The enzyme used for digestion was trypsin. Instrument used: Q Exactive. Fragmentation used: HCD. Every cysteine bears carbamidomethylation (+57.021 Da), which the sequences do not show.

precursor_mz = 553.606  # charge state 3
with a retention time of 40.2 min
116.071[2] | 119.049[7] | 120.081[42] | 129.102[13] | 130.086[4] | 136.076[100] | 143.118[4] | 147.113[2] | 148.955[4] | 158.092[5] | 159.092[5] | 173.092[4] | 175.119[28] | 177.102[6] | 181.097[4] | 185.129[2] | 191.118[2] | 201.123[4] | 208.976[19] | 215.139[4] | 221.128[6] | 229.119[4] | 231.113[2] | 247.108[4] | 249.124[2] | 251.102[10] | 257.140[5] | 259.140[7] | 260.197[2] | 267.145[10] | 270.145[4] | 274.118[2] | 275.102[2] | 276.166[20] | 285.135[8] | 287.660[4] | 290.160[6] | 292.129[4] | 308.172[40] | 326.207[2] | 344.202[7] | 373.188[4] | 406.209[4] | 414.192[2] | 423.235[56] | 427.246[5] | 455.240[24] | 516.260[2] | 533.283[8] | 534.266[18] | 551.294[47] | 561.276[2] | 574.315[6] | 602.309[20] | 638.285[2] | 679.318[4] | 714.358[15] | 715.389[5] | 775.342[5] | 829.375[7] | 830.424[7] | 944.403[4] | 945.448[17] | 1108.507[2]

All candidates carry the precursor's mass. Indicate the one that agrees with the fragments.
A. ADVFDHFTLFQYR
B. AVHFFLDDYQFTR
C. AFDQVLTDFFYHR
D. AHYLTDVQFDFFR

Candidate B.

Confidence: very high
Labelled peaks: 120.081 (Imm-F); 136.076 (Imm-Y); 143.118 (a2); 158.092 (y1-NH3); 175.119 (y1); 201.123 (LD-CO internal); 221.128 (FT-CO internal); 229.119 (LD internal); 231.113 (FT-H2O internal); 249.124 (FT internal); 257.140 (HF-CO internal); 259.140 (y2-NH3); 267.145 (y4-H2O^2); 276.166 (y2); 285.135 (HF internal); 290.160 (b3-H2O); 292.129 (YQ internal); 308.172 (b3); 406.209 (y3-NH3); 423.235 (y3); 427.246 (a4); 455.240 (b4); 533.283 (y4-H2O); 534.266 (y4-NH3); 551.294 (y4); 574.315 (a5); 602.309 (b5); 714.358 (y5); 715.389 (b6); 830.424 (b7); 944.403 (y7); 945.448 (b8); 1108.507 (b9)